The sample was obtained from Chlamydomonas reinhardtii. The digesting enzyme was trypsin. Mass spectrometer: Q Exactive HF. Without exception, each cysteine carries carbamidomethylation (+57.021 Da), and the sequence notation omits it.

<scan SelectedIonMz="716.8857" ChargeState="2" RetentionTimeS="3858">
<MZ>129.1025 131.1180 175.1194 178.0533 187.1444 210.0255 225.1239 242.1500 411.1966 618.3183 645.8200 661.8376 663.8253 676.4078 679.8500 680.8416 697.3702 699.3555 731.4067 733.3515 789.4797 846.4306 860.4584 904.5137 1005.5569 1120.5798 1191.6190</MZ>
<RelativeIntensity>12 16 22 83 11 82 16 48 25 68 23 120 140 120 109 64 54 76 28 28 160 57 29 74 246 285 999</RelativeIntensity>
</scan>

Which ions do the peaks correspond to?
1191.6190 [y11] | 1120.5798 [y10] | 1005.5569 [y9] | 789.4797 [y7] | 676.4078 [y6] | 904.5137 [y8] | 242.1500 [b2] | 175.1194 [y1] | 225.1239 [b2-NH3]

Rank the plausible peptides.
  LQADTDITTTVVR, 99%

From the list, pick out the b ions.
b2.

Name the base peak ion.
What appears at m/z 1191.6190 is y11, namely the last 11 residues (ADTDITTTVVR), charge 1+.